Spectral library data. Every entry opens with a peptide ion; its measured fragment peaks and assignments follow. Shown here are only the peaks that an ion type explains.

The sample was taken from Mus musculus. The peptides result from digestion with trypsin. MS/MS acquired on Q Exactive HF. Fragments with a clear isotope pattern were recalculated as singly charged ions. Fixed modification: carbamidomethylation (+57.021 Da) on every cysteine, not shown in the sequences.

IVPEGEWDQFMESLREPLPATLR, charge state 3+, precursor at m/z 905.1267
185.165 4% (a2)
199.107 3% (int PE-CO)
213.160 2% (b2)
227.102 3% (int PE)
284.124 1% (int PEG)
413.166 2% (int PEGE)
714.273 1% (int PEGEWD)
767.474 1% (y7)
1252.734 1% (y11)
1512.817 2% (y13)
1659.888 2% (y14)
1770.926 1% (y15-NH3)
1787.944 8% (y15)
1902.973 8% (y16)
2089.052 15% (y17)
2218.092 3% (y18)
2275.116 24% (y19)
2386.156 1% (y20-H2O)
2404.161 8% (y20)
2483.197 5% (y21-H2O)
2501.209 100% (y21)
2600.278 2% (y22)
Estimated confidence: high, 99%

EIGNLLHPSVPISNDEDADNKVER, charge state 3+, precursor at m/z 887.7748
175.119 6% (y1)
215.139 6% (a2)
235.120 1% (int HP)
284.162 1% (int PSV)
304.161 2% (y2)
416.221 3% (y7 2+)
509.271 3% (b5-H2O)
527.246 2% (int PISND)
645.371 3% (y5)
696.302 2% (y12 2+)
696.809 2% (y12 2+ isotope)
749.428 2% (a7)
759.415 2% (b7-H2O)
760.397 3% (y6)
777.426 8% (b7)
831.430 5% (y7)
946.457 4% (y8)
1042.567 10% (b10-H2O)
1060.578 11% (b10)
1304.572 2% (y11)
1391.609 9% (y12)
1601.739 32% (y14)
1884.893 42% (y17)
2003.940 8% (y18-H2O)
2021.952 17% (y18)
2661.307 100% (p)
Estimated confidence: high, 99%

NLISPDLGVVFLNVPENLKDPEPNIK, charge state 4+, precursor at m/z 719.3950
147.112 4% (y1)
183.112 12% (int IS-H2O)
186.123 15% (int NV-CO)
200.139 76% (a2)
201.123 5% (int IS)
212.102 4% (int PN)
213.087 9% (int PD)
214.118 7% (int NV)
219.149 13% (int VF-CO)
228.134 59% (b2)
233.164 12% (int FL-CO)
247.143 12% (int VF)
260.196 7% (y2)
261.159 14% (int FL)
300.118 12% (int SPD)
325.186 3% (int PNI)
326.170 5% (int PDL)
341.145 10% (int PEN)
341.217 28% (b3)
375.202 25% (int FLN)
383.192 5% (int PDLG)
385.208 6% (int DLGV)
413.202 8% (int ISPD)
428.250 7% (b4)
454.229 7% (int PENL)
454.266 9% (y4-NH3)
471.257 3% (int NLKD)
471.291 46% (y4)
474.270 6% (int VFLN)
482.261 9% (int PDLGV)
551.281 4% (int PEPNI)
581.325 12% (int PDLGVV)
793.409 29% (b8-NH3)
810.435 22% (b8)
812.412 21% (y7)
892.478 6% (b9-NH3)
909.506 27% (b9)
925.488 5% (y16-NH3 2+)
940.515 12% (y8)
1008.569 14% (b10)
1155.641 4% (b11)
1167.635 8% (y10)
1376.707 4% (y12-NH3)
1393.731 100% (y12)
1492.798 36% (y13)
1606.840 74% (y14)
1719.925 61% (y15)
1866.993 77% (y16)
1966.064 32% (y17)
2122.151 8% (y19)
2447.305 14% (y22)
Estimated confidence: high, 99%

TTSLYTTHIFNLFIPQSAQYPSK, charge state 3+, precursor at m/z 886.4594
147.113 2% (y1)
175.108 1% (a2)
185.092 1% (b2-H2O)
201.124 1% (int SL)
203.103 1% (b2)
226.118 6% (int PQ)
233.165 6% (int IF-CO)
261.159 6% (int IF)
272.124 2% (b3-H2O)
331.198 6% (y3)
494.260 5% (y4)
512.246 2% (int PQSAQ)
559.796 1% (y10 2+)
622.313 2% (y5)
631.810 1% (b11-NH3 2+)
675.310 7% (int PQSAQY)
780.389 8% (y7)
988.477 2% (y9-NH3)
1005.499 100% (y9)
1018.517 8% (b9)
1118.581 6% (y10)
1279.630 19% (b11)
1374.710 5% (b12-H2O)
1392.717 19% (b12)
1539.784 14% (b13)
1652.862 4% (b14)
Estimated confidence: high, 99%

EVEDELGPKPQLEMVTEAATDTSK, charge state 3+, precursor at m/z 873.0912
147.113 6% (y1)
201.124 33% (a2)
211.108 8% (b2-H2O)
226.119 6% (int PQ)
226.156 18% (int PK)
229.119 6% (b2)
234.145 4% (y2)
245.077 6% (int ED)
268.166 4% (int LGP)
283.177 7% (int GPK)
335.194 7% (y3)
339.205 4% (int PQL)
374.120 7% (int EDE)
450.220 6% (y4)
455.178 5% (b4-H2O)
468.247 5% (int PQLE)
551.267 17% (y5)
584.223 6% (b5-H2O)
599.289 4% (int PQLEM)
602.232 15% (b5)
622.308 31% (y6)
693.342 35% (y7)
693.392 4% (int PKPQLE)
822.382 29% (y8)
923.432 100% (y9)
1022.506 20% (y10)
1153.548 24% (y11)
1282.579 15% (y12)
1335.698 3% (b12)
1446.712 12% (b13-H2O)
1464.729 6% (b13)
1620.777 11% (y15)
1902.957 52% (y18)
2260.108 24% (y21)
Estimated confidence: high, 99%